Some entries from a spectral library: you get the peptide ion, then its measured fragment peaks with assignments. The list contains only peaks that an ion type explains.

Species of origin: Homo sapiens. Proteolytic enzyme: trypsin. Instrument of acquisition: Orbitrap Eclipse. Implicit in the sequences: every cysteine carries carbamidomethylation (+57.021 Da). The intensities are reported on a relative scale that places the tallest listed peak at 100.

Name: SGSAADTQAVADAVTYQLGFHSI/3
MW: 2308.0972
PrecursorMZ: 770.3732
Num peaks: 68
187.0712 7 int. AD
201.1232 4 y2-H2O
214.0821 6 b3-H2O
219.1338 14 y2
225.0981 4 int. HS
232.0927 7 b3
237.1232 14 int. TY-CO
242.1498 4 int. QL
258.1083 10 int. AAD
265.1182 9 int. TY
285.1193 10 b4-H2O
285.1345 6 int. FH
286.1395 8 int. VAD
292.1291 15 int. YQ
303.1298 7 b4
338.1822 7 y3-H2O
342.1560 10 int. GFH
356.1564 7 b5-H2O
356.1927 36 y3
357.1767 7 int. AVAD
374.1671 14 b5
392.2111 4 y7-H2O^2
393.1768 13 int. TYQ
416.1776 6 int. ADTQ
429.1880 7 int. GFHS
455.2400 4 int. LGFH
471.1834 5 b6-H2O
482.7479 7 y8^2
489.1938 13 b6
503.2611 17 y4
533.2717 12 y9^2
542.2719 12 y5-H2O
560.2825 82 y5
572.2311 4 b7-H2O
582.8057 4 y10^2
590.2415 8 b7
655.3556 4 y6-H2O
673.3664 57 y6
700.2896 8 b8-H2O
718.3000 14 b8
764.3694 4 prec-H2O^3
783.4142 10 y7-H2O
784.3990 18 y7-NH3
789.3370 38 b9
801.4249 36 y7
870.3943 14 b10-H2O
888.4050 36 b10
941.4313 5 b11-H2O
946.4780 4 y8-H2O
959.4429 13 b11
964.4882 59 y8
1045.9923 6 b21^2
1046.4933 10 b21^2 iso1
1047.5220 4 y9-H2O
1048.5166 6 y9-NH3
1056.4584 6 b12-H2O
1065.5354 100 y9
1074.4688 32 b12
1127.4954 12 b13-H2O
1145.5059 44 b13
1164.6035 22 y10
1226.5641 6 b14-H2O
1235.6400 7 y11
1244.5741 22 b14
1327.6110 14 b15-H2O
1345.6213 10 b15
1350.6681 9 y12
1421.7046 11 y13
Confidence: very strong, 99%